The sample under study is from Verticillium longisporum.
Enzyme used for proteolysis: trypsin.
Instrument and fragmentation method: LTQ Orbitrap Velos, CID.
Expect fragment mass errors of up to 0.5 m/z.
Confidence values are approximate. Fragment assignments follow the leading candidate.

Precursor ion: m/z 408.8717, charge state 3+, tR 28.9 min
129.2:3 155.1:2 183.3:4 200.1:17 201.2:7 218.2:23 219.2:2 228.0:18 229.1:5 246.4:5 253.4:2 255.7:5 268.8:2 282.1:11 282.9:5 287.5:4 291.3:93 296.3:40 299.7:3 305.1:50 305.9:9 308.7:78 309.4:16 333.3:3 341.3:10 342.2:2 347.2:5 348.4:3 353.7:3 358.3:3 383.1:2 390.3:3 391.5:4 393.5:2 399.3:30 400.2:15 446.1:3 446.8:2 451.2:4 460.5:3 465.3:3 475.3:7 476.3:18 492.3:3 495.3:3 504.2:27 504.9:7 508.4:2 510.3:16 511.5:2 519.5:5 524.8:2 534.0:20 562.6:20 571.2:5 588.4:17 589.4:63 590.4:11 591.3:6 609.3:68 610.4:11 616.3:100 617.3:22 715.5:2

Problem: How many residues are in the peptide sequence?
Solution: It has 11 residues.

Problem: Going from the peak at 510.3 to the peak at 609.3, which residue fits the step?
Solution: The residue matching the gap of 99.0 is valine (V), residue mass 99.1.

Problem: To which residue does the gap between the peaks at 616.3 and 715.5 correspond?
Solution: Gap 99.2: valine (V), residue mass 99.1.

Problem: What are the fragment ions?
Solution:
218.2  y2
333.3  y3
616.3  y5
308.7  y5 2+
715.5  y6
358.3  y6 2+
476.3  y8 2+
534.0  y9 2+
562.6  y10 2+
510.3  b5
255.7  b5 2+
609.3  b6
305.1  b6 2+
353.7  b7 2+
446.8  b8 2+
504.2  b9 2+
200.1  y2-H2O
296.3  b6-H2O 2+
610.4  b6 M+1
617.3  y5 M+1

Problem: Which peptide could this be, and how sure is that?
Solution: TGDHVVPWDAK
Confidence: 99%
Could also be: n/a

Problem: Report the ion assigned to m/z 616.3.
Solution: The signal at m/z 616.3 is annotated y5: the last 5 residues (PWDAK), charge 1+.

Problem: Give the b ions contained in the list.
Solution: b5, b6, b7, b8 and b9.

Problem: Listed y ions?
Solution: y2, y3, y5, y6, y8, y9 and y10.

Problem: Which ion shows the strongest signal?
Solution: The identity of the m/z 616.3 peak is y5: the last 5 residues (PWDAK), charge 1+.